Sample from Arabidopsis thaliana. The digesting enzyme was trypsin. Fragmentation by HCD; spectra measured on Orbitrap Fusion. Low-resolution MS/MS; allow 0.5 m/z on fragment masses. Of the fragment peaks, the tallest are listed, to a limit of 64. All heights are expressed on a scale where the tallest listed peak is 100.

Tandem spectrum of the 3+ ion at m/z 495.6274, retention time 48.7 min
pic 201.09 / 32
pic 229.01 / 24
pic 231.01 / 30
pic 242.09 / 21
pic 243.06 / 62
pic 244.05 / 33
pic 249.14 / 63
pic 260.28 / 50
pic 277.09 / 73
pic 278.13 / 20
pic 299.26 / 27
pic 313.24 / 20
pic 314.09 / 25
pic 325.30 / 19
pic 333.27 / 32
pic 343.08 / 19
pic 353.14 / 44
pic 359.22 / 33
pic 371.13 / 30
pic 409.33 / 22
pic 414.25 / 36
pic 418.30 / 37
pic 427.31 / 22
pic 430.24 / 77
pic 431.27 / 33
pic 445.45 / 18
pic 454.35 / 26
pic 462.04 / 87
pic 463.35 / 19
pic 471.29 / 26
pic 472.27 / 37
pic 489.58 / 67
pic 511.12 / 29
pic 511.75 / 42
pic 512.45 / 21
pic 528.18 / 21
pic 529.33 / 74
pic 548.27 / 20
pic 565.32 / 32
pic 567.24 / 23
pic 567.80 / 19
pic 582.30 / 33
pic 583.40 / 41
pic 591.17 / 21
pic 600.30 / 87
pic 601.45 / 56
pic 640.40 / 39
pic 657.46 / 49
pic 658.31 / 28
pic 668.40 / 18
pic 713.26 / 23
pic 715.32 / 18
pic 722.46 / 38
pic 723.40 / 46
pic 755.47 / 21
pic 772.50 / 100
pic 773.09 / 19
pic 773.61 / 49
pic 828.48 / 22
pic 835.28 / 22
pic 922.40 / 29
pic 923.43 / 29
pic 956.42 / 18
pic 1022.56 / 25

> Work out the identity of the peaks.
y2 +LK at 260.28, y3 +V at 359.22, y4 +A at 430.24, y5 +V at 529.33, y6 +Q at 657.46, y7 +D at 772.50, b3 +KLE at 371.13, b4 +T at 472.27, b5 +Q at 600.30, b6 +I at 713.26, b7 +D at 828.48, b8 +Q at 956.42, b9 2+ +V at 528.18, b5-H2O at 582.30, b2 or y2-H2O at 242.09, prec-H2O 3+ at 489.58, y6 M+1 at 658.31

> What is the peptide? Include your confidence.
KLETQIDQVAVLK
Assignment confidence: confident, 99%

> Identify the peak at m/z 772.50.
At m/z 772.50 the ion is y7, which denotes the last 7 residues (DQVAVLK), charge 1+.